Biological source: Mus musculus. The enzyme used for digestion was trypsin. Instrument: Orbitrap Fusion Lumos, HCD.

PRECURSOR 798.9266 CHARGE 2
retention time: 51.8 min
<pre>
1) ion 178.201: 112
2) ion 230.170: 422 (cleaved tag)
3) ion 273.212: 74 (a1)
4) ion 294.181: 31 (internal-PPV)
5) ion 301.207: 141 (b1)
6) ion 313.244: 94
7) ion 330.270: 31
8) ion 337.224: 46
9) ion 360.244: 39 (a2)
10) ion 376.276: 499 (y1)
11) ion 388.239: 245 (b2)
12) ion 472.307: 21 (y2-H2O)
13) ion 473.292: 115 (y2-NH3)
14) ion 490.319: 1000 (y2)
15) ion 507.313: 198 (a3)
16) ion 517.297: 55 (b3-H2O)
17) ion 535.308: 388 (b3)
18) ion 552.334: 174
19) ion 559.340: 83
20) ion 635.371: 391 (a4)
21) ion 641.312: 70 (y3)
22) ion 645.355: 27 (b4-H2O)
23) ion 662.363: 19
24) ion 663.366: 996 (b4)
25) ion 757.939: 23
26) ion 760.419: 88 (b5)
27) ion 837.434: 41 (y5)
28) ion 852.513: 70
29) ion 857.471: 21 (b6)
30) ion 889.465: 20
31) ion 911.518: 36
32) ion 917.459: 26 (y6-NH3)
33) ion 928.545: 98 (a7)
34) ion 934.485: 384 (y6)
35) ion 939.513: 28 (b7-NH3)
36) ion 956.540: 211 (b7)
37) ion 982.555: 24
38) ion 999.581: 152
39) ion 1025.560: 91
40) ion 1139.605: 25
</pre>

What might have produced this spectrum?
[+229.1629]-ASFQPPVC[+47.9847]NK[+229.1629], probability 90%

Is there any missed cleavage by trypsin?
None present.

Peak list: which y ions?
y1, y2, y3, y5 and y6.

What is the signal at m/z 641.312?
m/z: 641.312 | Ion: y3 | Description: the last 3 residues (CNK), charge 1+